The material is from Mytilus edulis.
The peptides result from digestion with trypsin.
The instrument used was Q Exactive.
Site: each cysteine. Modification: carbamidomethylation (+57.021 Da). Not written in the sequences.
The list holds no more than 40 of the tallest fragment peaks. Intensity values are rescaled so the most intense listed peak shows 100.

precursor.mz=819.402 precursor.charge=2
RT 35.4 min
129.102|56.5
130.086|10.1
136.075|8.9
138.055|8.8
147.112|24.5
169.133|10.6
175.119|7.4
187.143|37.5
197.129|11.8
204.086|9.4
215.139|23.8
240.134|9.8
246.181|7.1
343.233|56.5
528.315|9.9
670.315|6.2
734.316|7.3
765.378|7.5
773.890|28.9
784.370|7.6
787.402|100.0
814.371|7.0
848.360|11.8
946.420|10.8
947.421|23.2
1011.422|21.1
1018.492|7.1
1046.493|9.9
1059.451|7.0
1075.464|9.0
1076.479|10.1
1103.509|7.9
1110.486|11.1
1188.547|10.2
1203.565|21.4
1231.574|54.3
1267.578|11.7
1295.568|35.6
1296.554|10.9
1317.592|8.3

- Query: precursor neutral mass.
  By the relation M = (m/z − 1.00728) × 2, M is 1636.789 Da.

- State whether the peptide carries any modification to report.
  Yes, record oxidation on M1.

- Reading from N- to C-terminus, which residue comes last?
  K (lysine).

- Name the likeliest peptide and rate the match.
  M(ox)RETAENYVGQPVK, firm

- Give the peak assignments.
  129.102 (y1-H2O), 130.086 (y1-NH3), 136.075 (imm Y), 147.112 (y1), 246.181 (y2), 343.233 (y3), 528.315 (y5), 670.315 (b6-CH4SO), 734.316 (b6), 787.402 (precursor-CH4SO++), 848.360 (b7), 947.421 (b8-CH4SO), 1011.422 (b8), 1046.493 (b9-CH4SO), 1103.509 (b10-CH4SO), 1110.486 (b9), 1231.574 (b11-CH4SO), 1267.578 (a11), 1295.568 (b11)